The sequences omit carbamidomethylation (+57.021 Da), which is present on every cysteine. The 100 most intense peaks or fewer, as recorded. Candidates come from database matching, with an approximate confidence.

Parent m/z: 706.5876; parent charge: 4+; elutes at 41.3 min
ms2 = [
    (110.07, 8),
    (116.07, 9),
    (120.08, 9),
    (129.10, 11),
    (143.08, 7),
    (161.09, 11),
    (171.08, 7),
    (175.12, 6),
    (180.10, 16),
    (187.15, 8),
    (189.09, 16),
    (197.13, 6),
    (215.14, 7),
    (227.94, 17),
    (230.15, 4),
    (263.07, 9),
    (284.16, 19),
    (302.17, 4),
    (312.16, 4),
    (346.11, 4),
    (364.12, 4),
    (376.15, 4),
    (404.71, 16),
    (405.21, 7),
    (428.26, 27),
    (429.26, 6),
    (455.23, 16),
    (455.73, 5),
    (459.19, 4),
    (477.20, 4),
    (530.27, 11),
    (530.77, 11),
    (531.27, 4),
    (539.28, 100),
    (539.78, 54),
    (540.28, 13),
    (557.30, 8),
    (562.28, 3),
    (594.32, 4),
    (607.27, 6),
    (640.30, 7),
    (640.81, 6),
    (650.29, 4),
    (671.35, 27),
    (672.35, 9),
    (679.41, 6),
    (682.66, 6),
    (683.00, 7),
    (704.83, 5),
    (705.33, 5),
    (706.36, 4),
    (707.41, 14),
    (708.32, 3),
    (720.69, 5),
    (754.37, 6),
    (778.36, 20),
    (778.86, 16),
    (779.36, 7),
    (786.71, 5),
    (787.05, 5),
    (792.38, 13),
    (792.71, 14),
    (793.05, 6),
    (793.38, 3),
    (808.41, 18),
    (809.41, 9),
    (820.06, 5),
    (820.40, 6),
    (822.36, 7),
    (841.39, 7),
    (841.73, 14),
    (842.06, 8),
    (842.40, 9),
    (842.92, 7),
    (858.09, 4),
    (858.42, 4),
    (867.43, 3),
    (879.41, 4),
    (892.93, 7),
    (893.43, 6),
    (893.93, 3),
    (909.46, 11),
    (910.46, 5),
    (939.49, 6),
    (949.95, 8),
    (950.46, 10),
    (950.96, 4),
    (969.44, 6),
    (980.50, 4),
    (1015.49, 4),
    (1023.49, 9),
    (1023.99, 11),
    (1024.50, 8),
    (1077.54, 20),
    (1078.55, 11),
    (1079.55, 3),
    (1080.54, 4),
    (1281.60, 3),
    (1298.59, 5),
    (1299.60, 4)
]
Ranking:
  STLM[Oxidation]DTLFNTKFESDPATHNEPGVR [0.99]
PTMs: oxidation on M4; Formula: C121H187N33O43S; Theoretical neutral mass: 2822.3181 Da; Precursor mass error: +1.1 ppm; Backbone bonds with an ion: 16 of 24; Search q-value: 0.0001; Neutral mass: 2822.321 Da
Annotated peaks:
539.28 y10++
539.78 y10++ isotope
671.35 y6
428.26 y4
1077.54 y10
778.36 b7
284.16 b3-H2O
808.41 y7
455.23 y8++
404.71 y7++
189.09 b2
792.71 y21+++ isotope
841.73 y22+++ isotope
792.38 y21+++
540.28 y10++ 2nd isotope
530.27 y10-H2O++
1078.55 y10 isotope
161.09 a2
1023.99 y18++ isotope
909.46 y8
530.77 y10-H2O++ isotope
120.08 Imm-F
809.41 y7 isotope
263.07 internal M[Oxidation]D
842.40 y22+++ 3rd isotope
672.35 y6 isotope
1023.49 y18++
1024.50 y18++ 2nd isotope
187.15 internal TL-CO
949.95 y17++
842.06 y22+++ 2nd isotope
557.30 y5
110.07 Imm-H
683.00 y18+++ isotope
640.30 y12++
171.08 b2-H2O
841.39 y22+++
779.36 b7 isotope
215.14 internal TL
892.93 y16++
405.21 y7++ isotope
197.13 internal TL-H2O
793.05 y21+++ 2nd isotope
429.26 y4 isotope
682.66 y18+++
175.12 y1
640.81 y12++ isotope
893.43 y16++ isotope
704.83 y13++
455.73 y8++ isotope
910.46 y8 isotope
705.33 y13++ isotope
364.12 internal M[Oxidation]DT
302.17 b3
346.11 internal M[Oxidation]DT-H2O
650.29 internal PATHNE
980.50 y9
230.15 internal TK
376.15 internal LM[Oxidation]D
477.20 internal TLM[Oxidation]D
893.93 y16++ 2nd isotope
1079.55 y10 2nd isotope
793.38 y21+++ 3rd isotope

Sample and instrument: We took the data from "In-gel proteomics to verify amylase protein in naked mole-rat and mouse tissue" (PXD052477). Species in the dataset: Mus musculus and Heterocephalus glaber. Experimental condition: extract: in-gel tryptic digest. Protease: trypsin. Measured on Orbitrap Exploris 480 (HCD).